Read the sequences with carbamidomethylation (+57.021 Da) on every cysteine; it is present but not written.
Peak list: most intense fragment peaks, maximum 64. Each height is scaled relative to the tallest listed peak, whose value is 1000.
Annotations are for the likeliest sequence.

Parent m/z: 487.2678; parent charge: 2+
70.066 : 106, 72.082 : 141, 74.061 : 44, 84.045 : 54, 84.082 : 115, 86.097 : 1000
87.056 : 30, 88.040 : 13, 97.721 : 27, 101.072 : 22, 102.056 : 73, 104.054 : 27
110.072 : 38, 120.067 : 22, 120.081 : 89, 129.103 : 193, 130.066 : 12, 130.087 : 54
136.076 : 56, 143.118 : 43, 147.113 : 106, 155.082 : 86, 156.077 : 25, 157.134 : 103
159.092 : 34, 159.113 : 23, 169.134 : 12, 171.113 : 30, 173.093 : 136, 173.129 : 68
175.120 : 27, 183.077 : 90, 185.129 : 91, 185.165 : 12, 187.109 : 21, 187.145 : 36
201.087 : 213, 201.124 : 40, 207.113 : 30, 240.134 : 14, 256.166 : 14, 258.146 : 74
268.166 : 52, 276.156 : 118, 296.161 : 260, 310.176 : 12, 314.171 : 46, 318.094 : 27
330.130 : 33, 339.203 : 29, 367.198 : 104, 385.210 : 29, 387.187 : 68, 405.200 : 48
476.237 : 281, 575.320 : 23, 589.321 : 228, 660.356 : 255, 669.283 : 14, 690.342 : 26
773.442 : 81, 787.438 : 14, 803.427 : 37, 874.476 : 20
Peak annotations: 84.05 (immonium E-H2O), 84.08 (immonium K-NH3), 86.10 (immonium L/I), 102.06 (a1), 129.10 (y1-H2O), 130.09 (y1-NH3), 147.11 (y1), 157.13 (int AL-CO), 173.09 (a2), 183.08 (b2-H2O), 185.13 (int AL), 201.09 (b2), 256.17 (int ALA), 258.15 (y2-H2O), 276.16 (y2), 296.16 (b3-H2O), 314.17 (b3), 330.13 (int AEE), 367.20 (b4-H2O), 385.21 (b4), 387.19 (y3-H2O), 405.20 (y3), 476.24 (y4), 589.32 (y5), 660.36 (y6), 773.44 (y7)
ID: EALAIAEEK [99%]
Molecular formula: C42H72N10O16
Calculated mass: 972.5128 Da
Explained intensity: 74%
Bond coverage: 7 of 8
Source protein: Uncharacterized protein (NEMVEDRAFT_v1g63023, A7RM94)
Protein positions: 104-112
Taxon: Nematostella vectensis
Precursor neutral mass: 972.521 Da

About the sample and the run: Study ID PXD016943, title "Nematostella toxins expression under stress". Biological source: Nematostella vectensis. Sample details: material: whole polyps (3 females pooled); strain: North Carolina population; treatment: control (20 °C, normal conditions). Peptides were produced with trypsin as the protease. Data were collected with HCD fragmentation on Q Exactive.